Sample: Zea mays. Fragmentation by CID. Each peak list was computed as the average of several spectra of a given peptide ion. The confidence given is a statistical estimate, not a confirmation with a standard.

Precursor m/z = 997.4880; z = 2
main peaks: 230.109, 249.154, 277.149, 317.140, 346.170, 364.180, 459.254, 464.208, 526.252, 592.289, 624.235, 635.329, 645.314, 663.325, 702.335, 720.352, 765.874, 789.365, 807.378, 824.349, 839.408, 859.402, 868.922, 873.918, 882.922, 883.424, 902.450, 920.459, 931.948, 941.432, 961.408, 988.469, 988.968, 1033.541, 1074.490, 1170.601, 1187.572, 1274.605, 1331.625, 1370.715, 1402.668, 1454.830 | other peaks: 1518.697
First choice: LYSLDAGSIIHSLC[Carbamidomethyl]FSPN
Est. probability: 0.99
Modifications: carbamidomethylation on C14 | Intensity explained: 90% | Bond coverage: 13 of 17
Fragment annotation:
* 230.109 = y2
* 317.140 = y3
* 464.208 = y4
* 624.235 = y5
* 824.349 = y7
* 961.408 = y8
* 1074.490 = y9
* 1187.572 = y10
* 1274.605 = y11
* 1331.625 = y12
* 1402.668 = y13
* 859.402 = y16++
* 277.149 = b2
* 364.180 = b3
* 592.289 = b5
* 663.325 = b6
* 720.352 = b7
* 807.378 = b8
* 920.459 = b9
* 1033.541 = b10
* 1170.601 = b11
* 1370.715 = b13
* 765.874 = b14++
* 839.408 = b15++
* 882.922 = b16++
* 346.170 = b3-H2O
* 459.254 = b4-H2O
* 645.314 = b6-H2O
* 702.335 = b7-H2O
* 789.365 = b8-H2O
* 902.450 = b9-H2O
* 873.918 = b16-H2O++
* 249.154 = a2
* 635.329 = a6
* 988.469 = precursor-H2O++
* 988.968 = precursor-NH3++
* 883.424 = b16++ isotope